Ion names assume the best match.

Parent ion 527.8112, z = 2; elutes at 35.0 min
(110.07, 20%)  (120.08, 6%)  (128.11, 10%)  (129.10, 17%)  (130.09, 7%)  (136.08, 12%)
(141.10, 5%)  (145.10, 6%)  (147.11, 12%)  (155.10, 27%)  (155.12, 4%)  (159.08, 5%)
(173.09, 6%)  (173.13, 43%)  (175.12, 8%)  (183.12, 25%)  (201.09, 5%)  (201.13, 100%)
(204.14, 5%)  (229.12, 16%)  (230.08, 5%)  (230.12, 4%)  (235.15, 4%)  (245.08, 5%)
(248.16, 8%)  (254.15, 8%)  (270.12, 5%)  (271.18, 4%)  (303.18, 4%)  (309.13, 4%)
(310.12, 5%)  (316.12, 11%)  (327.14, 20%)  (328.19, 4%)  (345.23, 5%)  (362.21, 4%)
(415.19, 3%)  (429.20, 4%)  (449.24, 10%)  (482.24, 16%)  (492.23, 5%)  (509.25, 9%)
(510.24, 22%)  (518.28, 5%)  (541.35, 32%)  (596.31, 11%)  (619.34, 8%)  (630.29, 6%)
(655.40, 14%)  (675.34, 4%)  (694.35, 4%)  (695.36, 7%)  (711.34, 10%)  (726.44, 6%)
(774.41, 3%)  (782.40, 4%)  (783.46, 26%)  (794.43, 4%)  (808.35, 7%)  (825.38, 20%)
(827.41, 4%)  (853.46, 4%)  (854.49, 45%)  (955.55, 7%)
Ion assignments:
ion	m/z
y1 +R	175.12
y3 +GI	345.23
y5 +PV	541.35
y5²⁺	271.18
y6 +N	655.40
y7 +A	726.44
y8 +G	783.46
y9 +A	854.49
y10 +T	955.55
b2 +VT	201.13
b2-H2O	183.12
b3-H2O	254.15
a2	173.13
int TA-CO	145.10
int TA	173.09
int TAG	230.12
Potential peptides: {"VTAGANPVGIR": "99%"}
Mods: none; Chemical formula: C45H79N15O14; Calculated monoisotopic mass: 1053.5931 Da; Matched intensity: 46%; Backbone bonds with an ion: 8 of 10; Neutral mass: 1053.608 Da; Stretches of unproven order: P7-V8, G9-I10

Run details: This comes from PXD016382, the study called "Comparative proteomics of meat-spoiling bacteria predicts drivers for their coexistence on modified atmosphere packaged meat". Experimental condition: material: bacterial cells; medium: meat simulation medium; time: exponential growth phase. Digestion: trypsin. Note that the data were acquired on Q Exactive HF-X with HCD fragmentation.